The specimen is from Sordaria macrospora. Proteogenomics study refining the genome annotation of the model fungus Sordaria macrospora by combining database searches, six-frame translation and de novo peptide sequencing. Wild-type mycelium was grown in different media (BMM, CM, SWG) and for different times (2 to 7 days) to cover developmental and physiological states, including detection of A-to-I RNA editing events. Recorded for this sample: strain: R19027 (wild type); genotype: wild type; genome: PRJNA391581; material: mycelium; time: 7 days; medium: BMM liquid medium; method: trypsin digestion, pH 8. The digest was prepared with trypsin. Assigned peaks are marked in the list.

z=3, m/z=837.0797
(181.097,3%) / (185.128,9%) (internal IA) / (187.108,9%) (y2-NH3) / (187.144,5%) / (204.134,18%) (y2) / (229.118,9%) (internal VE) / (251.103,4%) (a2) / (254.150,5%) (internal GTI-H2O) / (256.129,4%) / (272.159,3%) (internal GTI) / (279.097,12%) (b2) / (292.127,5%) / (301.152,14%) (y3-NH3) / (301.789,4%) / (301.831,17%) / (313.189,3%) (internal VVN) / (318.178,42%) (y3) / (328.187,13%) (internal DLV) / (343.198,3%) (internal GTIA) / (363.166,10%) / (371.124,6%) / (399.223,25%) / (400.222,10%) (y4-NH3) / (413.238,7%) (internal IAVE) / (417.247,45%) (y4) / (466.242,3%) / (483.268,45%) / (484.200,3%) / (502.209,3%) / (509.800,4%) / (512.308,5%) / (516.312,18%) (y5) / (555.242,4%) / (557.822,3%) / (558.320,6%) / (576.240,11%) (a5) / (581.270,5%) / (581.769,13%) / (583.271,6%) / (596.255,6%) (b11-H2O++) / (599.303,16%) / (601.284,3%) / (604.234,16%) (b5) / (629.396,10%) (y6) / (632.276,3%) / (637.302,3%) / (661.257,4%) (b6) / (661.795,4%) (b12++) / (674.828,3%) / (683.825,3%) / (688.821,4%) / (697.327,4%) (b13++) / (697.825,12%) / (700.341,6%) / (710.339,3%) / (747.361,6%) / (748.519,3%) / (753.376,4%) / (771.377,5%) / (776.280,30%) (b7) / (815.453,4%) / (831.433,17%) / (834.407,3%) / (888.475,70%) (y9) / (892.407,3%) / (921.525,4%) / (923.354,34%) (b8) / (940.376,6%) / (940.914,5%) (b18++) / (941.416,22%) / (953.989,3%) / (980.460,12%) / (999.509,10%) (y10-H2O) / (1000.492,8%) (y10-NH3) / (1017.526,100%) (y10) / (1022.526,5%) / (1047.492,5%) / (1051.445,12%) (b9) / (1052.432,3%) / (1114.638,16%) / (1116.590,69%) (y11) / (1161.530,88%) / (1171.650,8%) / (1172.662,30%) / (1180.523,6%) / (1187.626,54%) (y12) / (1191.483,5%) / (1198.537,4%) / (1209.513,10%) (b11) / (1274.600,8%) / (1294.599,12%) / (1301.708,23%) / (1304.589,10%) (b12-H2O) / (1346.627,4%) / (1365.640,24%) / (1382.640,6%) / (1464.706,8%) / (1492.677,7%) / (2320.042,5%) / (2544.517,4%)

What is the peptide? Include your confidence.
YDSTHGN[+0.9840]FKGTIAVEGSDLVVNGK, 99%

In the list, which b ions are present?
b2, b5, b6, b7, b8, b9, b11, b12, b13 and b18.